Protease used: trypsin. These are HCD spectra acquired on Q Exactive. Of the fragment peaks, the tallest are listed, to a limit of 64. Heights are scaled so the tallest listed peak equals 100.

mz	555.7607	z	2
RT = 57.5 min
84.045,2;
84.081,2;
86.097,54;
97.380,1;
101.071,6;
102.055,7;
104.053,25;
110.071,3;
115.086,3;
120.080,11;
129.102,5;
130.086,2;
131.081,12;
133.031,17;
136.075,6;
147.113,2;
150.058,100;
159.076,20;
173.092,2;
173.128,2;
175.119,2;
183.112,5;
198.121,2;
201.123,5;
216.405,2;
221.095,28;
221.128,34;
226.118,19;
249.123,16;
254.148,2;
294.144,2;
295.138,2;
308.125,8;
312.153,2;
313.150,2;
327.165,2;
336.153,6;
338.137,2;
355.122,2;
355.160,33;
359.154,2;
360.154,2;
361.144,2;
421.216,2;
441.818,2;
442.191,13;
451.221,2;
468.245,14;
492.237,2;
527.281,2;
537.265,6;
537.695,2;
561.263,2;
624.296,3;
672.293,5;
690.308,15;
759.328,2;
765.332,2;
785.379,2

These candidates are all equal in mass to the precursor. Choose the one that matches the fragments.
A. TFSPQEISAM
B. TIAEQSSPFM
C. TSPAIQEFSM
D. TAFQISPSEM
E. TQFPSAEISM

Answer: A

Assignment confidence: 99%
Ions assigned: 84.045 is E-18 immonium; 86.097 is L/I immonium; 101.071 is Q immonium; 102.055 is E immonium; 104.053 is M immonium; 120.080 is F immonium; 131.081 is SA-28 internal; 150.058 is y1; 159.076 is SA internal; 173.128 is IS-28 internal; 183.112 is IS-18 internal; 198.121 is PQ-28 internal; 201.123 is IS internal; 221.095 is y2; 221.128 is a2; 226.118 is PQ internal; 249.123 is b2; 295.138 is SPQ-18 internal; 308.125 is y3; 313.150 is SPQ internal; 336.153 is b3; 355.160 is PQE internal; 421.216 is y4; 442.191 is SPQE internal; 468.245 is PQEI internal; 561.263 is b5; 672.293 is b6-18; 690.308 is b6; 785.379 is b7-18